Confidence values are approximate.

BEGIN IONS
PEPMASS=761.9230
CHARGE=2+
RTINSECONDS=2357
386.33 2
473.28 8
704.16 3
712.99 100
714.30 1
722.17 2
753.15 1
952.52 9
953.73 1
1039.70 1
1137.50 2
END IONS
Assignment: [TMT6plex]-RPTEAVS[Phospho]PK[TMT6plex]
Assignment confidence: 85%
Lower-ranked matches: [TMT6plex]-RPT[Phospho]EAVSPK[TMT6plex] 5%
Modified residues: a TMT 6/10/11-plex tag on the N-terminus, phosphorylation on S7 and a TMT 6/10/11-plex tag on K9
Formula: C58[13C]8H114N15[15N]2O21P
Precursor error: -0.5 ppm
Cleavages seen: 1 of 8
Protein match: Serine and arginine-rich splicing factor 11 (Srsf11, E9Q6E5)
Neutral mass: 1521.831 Da
What each peak is (top candidate): 473.28: y2, 722.17: y4-NH3, 1039.70: y8-H3PO4, 952.52: b7-H3PO4, 712.99: precursor-H3PO4²⁺

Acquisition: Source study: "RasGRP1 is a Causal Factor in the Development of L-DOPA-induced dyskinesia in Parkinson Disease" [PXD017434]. Species: Mus musculus. Sample details: material: striatum; treatment: L-DOPA; extract: phosphopeptide enrichment (Fe-NTA). The sample was digested using trypsin. Fragmentation: CID; instrument: Orbitrap Fusion. Fragment tolerance: 0.5 m/z.